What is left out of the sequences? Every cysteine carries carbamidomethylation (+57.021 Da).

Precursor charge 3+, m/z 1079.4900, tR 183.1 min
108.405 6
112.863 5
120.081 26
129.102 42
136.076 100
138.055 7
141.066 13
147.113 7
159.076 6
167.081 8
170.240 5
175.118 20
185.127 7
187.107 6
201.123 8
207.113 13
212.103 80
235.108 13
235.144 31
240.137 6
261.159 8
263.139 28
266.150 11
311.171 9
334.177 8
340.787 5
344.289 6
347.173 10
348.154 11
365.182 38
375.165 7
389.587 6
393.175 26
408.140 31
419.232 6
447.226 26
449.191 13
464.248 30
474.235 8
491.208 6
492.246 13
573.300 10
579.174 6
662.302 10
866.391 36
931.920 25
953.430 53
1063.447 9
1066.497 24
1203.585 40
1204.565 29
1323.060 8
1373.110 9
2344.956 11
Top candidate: GTAYVVYEDIFDAKNACDHLSGFNVCNR at M+1 (85%)
Formula: C140H207N39O46S2
Explained intensity: 69%
Cleavages seen: 10 of 27
Protein match: Splicing factor 3B subunit 6 (SF3B6, Q9Y3B4)
Species: Homo sapiens
Neutral mass: 3235.448 Da (M+1 peak)
Peak assignments:
120.08,immonium F
136.08,immonium Y
141.07,b2-H2O
159.08,b2
175.12,y1
201.12,internal-LS
207.11,internal-AY-CO
212.10,b3-H2O
235.11,internal-AY
235.14,internal-YV-CO
261.16,internal-IF
263.14,internal-YV
334.18,internal-AYV
365.18,a4
375.17,b4-H2O
393.18,b4
408.14,internal-YED
449.19,y3
464.25,a5
474.24,b5-H2O
492.25,b5
573.30,b6-H2O
662.30,y5
866.39,y7
931.92,y16++
953.43,y8
1066.50,y9

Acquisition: Biological source: Homo sapiens. The sample: material: fibroblast cells; treatment: interleukin 1-beta; extract: nuclear protein fraction; method: data-dependent LC-MS/MS, Q Exactive, label-free. The protease here was trypsin. Fragmentation by HCD.